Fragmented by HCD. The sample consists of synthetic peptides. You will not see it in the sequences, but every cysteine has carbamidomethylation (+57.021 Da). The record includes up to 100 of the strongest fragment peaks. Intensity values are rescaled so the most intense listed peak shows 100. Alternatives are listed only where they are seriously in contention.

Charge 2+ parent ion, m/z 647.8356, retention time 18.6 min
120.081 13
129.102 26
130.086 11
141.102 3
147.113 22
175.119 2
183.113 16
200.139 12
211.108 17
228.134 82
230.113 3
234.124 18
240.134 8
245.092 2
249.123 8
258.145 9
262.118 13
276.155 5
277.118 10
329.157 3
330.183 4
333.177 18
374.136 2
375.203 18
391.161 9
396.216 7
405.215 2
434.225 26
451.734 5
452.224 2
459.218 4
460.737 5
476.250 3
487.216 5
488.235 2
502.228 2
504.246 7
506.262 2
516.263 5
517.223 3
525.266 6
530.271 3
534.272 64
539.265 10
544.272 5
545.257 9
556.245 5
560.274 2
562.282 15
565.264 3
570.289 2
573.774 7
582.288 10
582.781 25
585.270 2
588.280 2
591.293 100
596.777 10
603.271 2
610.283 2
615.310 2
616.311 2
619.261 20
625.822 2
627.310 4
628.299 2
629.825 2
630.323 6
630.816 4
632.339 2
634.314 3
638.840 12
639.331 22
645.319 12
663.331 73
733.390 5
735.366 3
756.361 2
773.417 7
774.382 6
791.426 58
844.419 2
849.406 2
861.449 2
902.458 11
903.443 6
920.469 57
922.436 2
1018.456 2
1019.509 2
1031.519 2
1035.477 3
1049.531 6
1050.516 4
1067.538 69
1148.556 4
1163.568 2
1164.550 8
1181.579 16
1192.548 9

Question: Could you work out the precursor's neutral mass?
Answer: It comes to 1293.657 Da, via (m/z − 1.00728) × 2.

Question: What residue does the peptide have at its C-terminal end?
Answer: Lysine (K)

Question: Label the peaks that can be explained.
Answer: 147.113 (y1), 276.155 (y2), 333.177 (y3), 434.225 (y4), 562.282 (y5), 663.331 (y6), 791.426 (y7), 396.216 (y7^2+), 920.469 (y8), 460.737 (y8^2+), 1067.538 (y9), 534.272 (y9^2+), 1181.579 (y10), 591.293 (y10^2+), 228.134 (b2), 375.203 (b3), 504.246 (b4), 632.339 (b5), 733.390 (b6), 861.449 (b7), 1019.509 (b9), 1148.556 (b10), 129.102 (y1-H2O), 130.086 (y1-NH3), 258.145 (y2-H2O), 544.272 (y5-H2O), 545.257 (y5-NH3), 645.319 (y6-H2O), 773.417 (y7-H2O), 902.458 (y8-H2O), 903.443 (y8-NH3), 451.734 (y8-H2O^2+), 452.224 (y8-NH3^2+), 1049.531 (y9-H2O), 1050.516 (y9-NH3), 525.266 (y9-H2O^2+), 1163.568 (y10-H2O), 1164.550 (y10-NH3), 582.288 (y10-H2O^2+), 582.781 (y10-NH3^2+), 211.108 (b2-NH3), 487.216 (b4-NH3), 615.310 (b5-NH3), 844.419 (b7-NH3), 200.139 (a2), 476.250 (a4), 230.113 (int. TQ), 234.124 (int. NF-CO), 249.123 (int. FE-CO), 262.118 (int. NF), 277.118 (int. FE), 391.161 (int. NFE), 405.215 (int. FEK), 506.262 (int. FEKT), 120.081 (F immonium)

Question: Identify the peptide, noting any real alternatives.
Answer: INFEKTQTGEK [almost certain]

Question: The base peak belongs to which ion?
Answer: mz=591.293; ion=y10^2+; description=the last 10 residues (NFEKTQTGEK), charge 2+

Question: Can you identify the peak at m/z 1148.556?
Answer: Identity of m/z 1148.556: b10 - the first 10 residues (INFEKTQTGE), charge 1+.

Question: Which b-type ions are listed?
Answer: b2, b3, b4, b5, b6, b7, b9 and b10.